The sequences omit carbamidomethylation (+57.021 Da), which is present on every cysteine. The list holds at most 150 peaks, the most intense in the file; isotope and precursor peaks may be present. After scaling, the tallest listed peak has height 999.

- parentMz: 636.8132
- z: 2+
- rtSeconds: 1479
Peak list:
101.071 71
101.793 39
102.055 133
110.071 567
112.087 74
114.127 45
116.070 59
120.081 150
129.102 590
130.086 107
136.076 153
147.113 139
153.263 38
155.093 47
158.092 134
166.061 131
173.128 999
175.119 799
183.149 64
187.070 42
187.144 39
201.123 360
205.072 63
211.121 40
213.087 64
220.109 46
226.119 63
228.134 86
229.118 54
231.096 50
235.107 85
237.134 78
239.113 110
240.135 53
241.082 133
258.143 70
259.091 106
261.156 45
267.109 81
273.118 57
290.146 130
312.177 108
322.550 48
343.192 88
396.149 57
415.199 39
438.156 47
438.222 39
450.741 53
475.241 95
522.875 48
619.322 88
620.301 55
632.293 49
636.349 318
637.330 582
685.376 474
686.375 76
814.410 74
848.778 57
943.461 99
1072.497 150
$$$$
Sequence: SLEEEPIYHR
Conf.: 99%
Modifications: none | Precursor error: -2.2 ppm | Protein: Protein phosphatase 1 regulatory subunit 12B (Ppp1r12b, Q8BG95) | Residues the ladder does not order: S1-L2, P6-I7
Annotated peaks: 173.128 [a2+], 175.119 [y1+], 110.071 [immonium H], 685.376 [y5+], 201.123 [b2+], 136.076 [immonium Y], 1072.497 [y8+], 158.092 [y1-NH3+], 102.055 [immonium E], 241.082 [internal EE-H2O], 312.177 [y2+], 259.091 [internal EE], 943.461 [y7+], 475.241 [y3+], 343.192 [y5++], 686.375 [y5+ M+1], 112.087 [immonium R-NH3], 231.096 [internal EE-CO]

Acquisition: Material from Mus musculus was analysed. The proteins had been digested by trypsin. Note that the data were acquired on Q Exactive HF with HCD fragmentation.